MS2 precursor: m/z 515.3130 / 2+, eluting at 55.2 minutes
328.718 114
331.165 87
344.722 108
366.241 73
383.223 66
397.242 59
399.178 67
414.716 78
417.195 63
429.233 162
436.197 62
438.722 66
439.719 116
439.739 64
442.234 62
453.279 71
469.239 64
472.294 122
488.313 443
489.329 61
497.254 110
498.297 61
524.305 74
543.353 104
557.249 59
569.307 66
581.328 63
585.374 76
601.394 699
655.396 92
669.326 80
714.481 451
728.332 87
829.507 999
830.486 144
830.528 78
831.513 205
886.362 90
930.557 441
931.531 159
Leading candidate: VTDLISLIR - very strong
Mods: none
Formula: C46H84N12O14
Calculated monoisotopic mass: 1028.6230 Da
Bonds covered: 5 of 8
Observed mass: 1028.611 Da
Termini: one end was not made by the enzyme
Residues the ladder does not order: S6-R9
Fragment annotation: [(429.233, "b4"), (488.313, "y4"), (524.305, "b5-H2O"), (601.394, "y5"), (714.481, "y6"), (829.507, "y7"), (930.557, "y8")]

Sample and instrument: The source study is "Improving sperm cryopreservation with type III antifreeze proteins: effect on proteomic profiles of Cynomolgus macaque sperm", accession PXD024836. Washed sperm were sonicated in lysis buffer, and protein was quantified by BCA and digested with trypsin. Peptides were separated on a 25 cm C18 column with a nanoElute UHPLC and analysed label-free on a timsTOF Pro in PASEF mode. Recorded for this sample: organism: Macaca fascicularis; material: sperm. Proteolytic enzyme: trypsin. The spectra were recorded on timsTOF Pro.